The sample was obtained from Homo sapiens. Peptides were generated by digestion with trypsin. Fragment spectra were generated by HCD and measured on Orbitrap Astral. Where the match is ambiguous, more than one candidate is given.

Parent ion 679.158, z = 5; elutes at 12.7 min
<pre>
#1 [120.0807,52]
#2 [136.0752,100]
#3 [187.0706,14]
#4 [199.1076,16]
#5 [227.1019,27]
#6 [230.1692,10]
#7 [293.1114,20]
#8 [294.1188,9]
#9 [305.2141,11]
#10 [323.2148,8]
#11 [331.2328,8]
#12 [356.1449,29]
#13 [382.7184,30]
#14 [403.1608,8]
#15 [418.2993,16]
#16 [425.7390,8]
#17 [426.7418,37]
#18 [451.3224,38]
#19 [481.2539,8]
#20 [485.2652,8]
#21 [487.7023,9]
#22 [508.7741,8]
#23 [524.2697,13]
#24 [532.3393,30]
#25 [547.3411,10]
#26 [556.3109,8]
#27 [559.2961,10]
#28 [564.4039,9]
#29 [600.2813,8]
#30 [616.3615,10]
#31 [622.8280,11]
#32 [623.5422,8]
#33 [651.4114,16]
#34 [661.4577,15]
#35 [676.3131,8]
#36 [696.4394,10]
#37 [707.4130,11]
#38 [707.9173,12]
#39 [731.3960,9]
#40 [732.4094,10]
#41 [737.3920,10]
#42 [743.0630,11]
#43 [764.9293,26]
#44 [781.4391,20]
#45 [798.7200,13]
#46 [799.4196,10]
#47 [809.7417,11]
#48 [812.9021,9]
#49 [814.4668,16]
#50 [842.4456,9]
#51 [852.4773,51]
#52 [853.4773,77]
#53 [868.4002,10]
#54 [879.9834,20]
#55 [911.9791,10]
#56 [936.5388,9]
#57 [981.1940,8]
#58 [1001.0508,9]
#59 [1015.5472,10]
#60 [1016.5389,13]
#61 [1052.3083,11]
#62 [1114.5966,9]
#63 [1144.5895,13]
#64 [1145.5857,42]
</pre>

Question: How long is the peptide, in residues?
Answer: 24 residues long.

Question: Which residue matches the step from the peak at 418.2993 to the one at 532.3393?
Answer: A gap of 114.0400 fits asparagine (N), residue mass 114.0429.

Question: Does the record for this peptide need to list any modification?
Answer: Yep: a TMTpro tag on the N-terminus and a TMTpro tag on K24.

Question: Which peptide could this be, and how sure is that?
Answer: (tmtpro)-LNFNGEGEPEELMVDNWRPAQPLK(tmtpro) 0.99

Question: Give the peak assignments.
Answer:
120.08	immonium F
305.21	cleaved tag
331.23	y3 2+
356.14	int EPE
418.30	b1
451.32	y1
532.34	b2
564.40	y2
651.41	a3
661.46	y3
707.41	y9 2+
707.92	y9 2+ iso1
743.06	y16 3+
764.93	y10 2+
814.47	y11 2+
879.98	y12 2+
936.54	y13 2+
1001.05	y14 2+

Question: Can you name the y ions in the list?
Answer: y1, y2, y3, y9, y10, y11, y12, y13, y14 and y16.

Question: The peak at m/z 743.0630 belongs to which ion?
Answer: m/z: 743.0630 | Ion: y16 3+ | Description: the last 16 residues (PEELMVDNWRPAQPLK), charge 3+